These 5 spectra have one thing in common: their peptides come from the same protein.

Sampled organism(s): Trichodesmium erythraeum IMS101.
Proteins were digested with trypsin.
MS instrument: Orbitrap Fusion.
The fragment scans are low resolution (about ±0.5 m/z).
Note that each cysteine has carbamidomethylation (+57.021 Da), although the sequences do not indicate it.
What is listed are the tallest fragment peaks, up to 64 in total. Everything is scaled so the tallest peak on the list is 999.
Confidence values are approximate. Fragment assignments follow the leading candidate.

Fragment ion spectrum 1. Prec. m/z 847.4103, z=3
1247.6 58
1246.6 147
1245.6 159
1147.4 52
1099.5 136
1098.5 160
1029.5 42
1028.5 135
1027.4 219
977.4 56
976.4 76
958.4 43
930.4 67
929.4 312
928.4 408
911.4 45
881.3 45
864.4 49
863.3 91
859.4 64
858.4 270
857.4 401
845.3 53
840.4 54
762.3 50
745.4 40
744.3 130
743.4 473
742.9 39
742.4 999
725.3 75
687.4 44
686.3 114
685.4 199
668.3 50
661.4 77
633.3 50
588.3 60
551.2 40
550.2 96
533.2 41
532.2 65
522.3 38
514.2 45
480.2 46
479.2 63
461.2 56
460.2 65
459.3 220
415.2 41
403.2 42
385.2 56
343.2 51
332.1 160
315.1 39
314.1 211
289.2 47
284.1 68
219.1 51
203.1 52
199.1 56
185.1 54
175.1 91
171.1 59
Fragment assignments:
  175.1 y1
  289.2 y2
  459.3 y4
  588.3 y5
  685.4 y6
  343.2 y6^2
  742.4 y7
  857.4 y8
  928.4 y9
  1027.4 y10
  514.2 y10^2
  1098.5 y11
  1245.6 y12
  203.1 b2
  332.1 b3
  479.2 b4
  550.2 b5
  881.3 b8
  385.2 y3-NH3
  668.3 y6-NH3
  725.3 y7-NH3
  840.4 y8-NH3
  911.4 y9-NH3
  185.1 b2-H2O
  314.1 b3-H2O
  532.2 b5-H2O
  633.3 b6-H2O
  762.3 b7-H2O
  863.3 b8-H2O
  976.4 b9-H2O
  460.2 y4+i
  551.2 b5+i
  686.3 y6+i
  858.4 y8+i
  864.4 b8-H2O+i
  977.4 b9-H2O+i
  1028.5 y10+i
  1099.5 y11+i
  1246.6 y12+i
Matches: {"DSEFATETISTIFAVADGPEGLNR": 0.99}

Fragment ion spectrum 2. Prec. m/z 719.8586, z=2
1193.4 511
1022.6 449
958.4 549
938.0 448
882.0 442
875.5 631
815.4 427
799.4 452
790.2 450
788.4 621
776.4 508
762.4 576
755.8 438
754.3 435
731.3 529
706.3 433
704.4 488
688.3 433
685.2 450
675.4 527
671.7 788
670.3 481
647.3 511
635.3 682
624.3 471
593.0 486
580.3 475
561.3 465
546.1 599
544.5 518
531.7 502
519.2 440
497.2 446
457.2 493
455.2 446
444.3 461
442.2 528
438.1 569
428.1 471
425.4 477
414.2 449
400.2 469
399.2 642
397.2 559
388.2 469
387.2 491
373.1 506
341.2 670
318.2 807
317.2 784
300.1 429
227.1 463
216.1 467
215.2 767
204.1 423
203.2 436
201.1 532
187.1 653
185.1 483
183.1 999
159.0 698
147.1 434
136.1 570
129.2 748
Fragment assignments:
  147.1 y1
  317.2 y3
  561.3 y5
  675.4 y6
  788.4 y7
  875.5 y8
  1022.6 y9
  187.1 b2
  318.2 b3
  399.2 b4-H2O
  546.1 b5-H2O
  159.0 a2
Matches: {"EGMVM(+15.99)SLNMLLGK": 0.99}

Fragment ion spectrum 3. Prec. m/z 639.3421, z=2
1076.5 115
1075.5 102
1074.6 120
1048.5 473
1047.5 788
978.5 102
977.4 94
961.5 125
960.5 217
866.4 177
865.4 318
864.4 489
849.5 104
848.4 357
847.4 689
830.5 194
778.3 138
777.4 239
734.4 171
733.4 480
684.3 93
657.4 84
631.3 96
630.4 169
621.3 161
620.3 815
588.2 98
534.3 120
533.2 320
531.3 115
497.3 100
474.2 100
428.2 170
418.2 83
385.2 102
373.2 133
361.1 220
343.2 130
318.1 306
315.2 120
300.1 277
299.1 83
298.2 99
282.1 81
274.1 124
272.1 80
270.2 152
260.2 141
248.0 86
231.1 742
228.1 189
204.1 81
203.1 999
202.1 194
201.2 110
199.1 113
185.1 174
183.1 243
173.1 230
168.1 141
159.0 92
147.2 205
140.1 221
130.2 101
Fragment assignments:
  147.2 y1
  260.2 y2
  373.2 y3
  533.2 y4
  620.3 y5
  733.4 y6
  847.4 y7
  960.5 y8
  1047.5 y9
  231.1 b2
  318.1 b3
  300.1 b3-H2O
  203.1 a2
  534.3 y4+i
  621.3 y5+i
  734.4 y6+i
  848.4 y7+i
  961.5 y8+i
  1048.5 y9+i
Matches: {"TESLNLSCLLK": 0.99}

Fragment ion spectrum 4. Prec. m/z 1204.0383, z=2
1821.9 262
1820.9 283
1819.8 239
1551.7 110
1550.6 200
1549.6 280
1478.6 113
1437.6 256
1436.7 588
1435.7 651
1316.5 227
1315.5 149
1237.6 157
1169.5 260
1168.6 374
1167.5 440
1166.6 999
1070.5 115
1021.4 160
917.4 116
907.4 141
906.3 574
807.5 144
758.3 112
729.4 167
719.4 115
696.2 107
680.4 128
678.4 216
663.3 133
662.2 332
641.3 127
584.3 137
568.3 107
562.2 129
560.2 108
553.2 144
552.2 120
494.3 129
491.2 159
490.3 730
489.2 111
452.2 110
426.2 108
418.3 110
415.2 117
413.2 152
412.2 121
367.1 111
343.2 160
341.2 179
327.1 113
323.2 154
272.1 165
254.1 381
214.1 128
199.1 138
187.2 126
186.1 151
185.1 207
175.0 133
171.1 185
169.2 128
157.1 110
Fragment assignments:
  175.0 y1
  343.2 y3
  490.3 y4
  662.2 y6
  906.3 y8
  1021.4 y9
  1315.5 y11
  1478.6 y12
  1549.6 y13
  214.1 b2
  157.1 y1-H2O
  254.1 b3-NH3
  491.2 y4+i
  663.3 y6+i
  907.4 y8+i
  1550.6 y13+i
Matches: {"NVGAGMTGGIAYFFDEDGDFPAR": 0.99}

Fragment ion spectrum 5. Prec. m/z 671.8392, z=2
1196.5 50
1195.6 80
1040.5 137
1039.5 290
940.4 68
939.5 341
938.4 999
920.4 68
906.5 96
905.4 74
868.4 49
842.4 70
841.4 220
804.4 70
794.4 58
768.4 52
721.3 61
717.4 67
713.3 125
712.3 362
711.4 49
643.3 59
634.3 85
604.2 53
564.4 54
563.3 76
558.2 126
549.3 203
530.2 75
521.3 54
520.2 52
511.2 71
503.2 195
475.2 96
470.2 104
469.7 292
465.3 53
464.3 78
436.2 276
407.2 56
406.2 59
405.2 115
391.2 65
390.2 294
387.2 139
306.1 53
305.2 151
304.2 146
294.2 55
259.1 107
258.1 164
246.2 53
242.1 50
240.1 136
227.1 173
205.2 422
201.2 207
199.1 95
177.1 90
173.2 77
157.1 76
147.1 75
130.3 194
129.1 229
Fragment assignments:
  147.1 y1
  305.2 y3
  436.2 y4
  549.3 y5
  712.3 y6
  841.4 y7
  938.4 y8
  469.7 y8^2
  1039.5 y9
  520.2 y9^2
  1195.6 y11
  205.2 b2
  304.2 b3
  405.2 b4
  794.4 b7
  1196.5 b11
  129.1 y1-H2O
  201.2 y2-NH3
  920.4 y8-H2O
  387.2 b4-H2O
  177.1 a2
  713.3 y6+i
  842.4 y7+i
  939.5 y8+i
  1040.5 y9+i
Matches: {"FGVTPEYLMSAK": 0.99}

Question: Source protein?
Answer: glutamate synthase (ferredoxin) (Tery_0466, Q119A1).